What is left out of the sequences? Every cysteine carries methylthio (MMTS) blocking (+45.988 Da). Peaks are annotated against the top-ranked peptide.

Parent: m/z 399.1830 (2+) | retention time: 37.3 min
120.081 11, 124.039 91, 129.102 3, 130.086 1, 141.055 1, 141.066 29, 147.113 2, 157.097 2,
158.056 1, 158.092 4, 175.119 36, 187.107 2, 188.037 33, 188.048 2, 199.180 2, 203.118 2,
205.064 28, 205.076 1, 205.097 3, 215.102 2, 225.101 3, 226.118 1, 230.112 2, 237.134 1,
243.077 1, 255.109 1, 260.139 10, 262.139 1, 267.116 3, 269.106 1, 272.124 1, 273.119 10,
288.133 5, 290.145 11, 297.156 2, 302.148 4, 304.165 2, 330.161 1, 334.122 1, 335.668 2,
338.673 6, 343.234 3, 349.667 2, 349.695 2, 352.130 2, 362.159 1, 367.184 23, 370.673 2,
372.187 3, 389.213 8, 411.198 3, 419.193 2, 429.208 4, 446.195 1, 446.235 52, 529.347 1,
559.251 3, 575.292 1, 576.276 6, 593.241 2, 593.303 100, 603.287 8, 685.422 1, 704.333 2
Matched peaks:
ion	m/z
imm. F	120.081
int. GV-CO	129.102
b2-CH4SO	141.066
int. GV	157.097
y1-NH3	158.092
y1	175.119
int. VD-CO	187.107
b2	205.064
int. FG	205.097
int. VD	215.102
int. GVD	272.124
y2-NH3	273.119
b3-CH4SO	288.133
y2	290.145
y5^2+	297.156
int. FGV	304.165
b3-H2O	334.122
y6-CH4SO^2+	338.673
b3	352.130
y6-NH3^2+	362.159
parent-CH4SO^2+	367.184
y6^2+	370.673
y3-NH3	372.187
y3	389.213
int. FGVD	419.193
y4-NH3	429.208
y4	446.235
b6-CH4SO	559.251
y5-H2O	575.292
y5-NH3	576.276
y5	593.303
Top candidate: GM(+15.99)FGVDR, very high, 99%
Modified residues: oxidation on M2
Formula: C33H52N10O11S
Measured neutral mass: 796.351 Da
Specificity: one end was not made by the enzyme
Order taken from the database: none

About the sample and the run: Sample: Marchantia polymorpha. The protease here was trypsin. Fragment spectra were generated by HCD and measured on Orbitrap Exploris 480.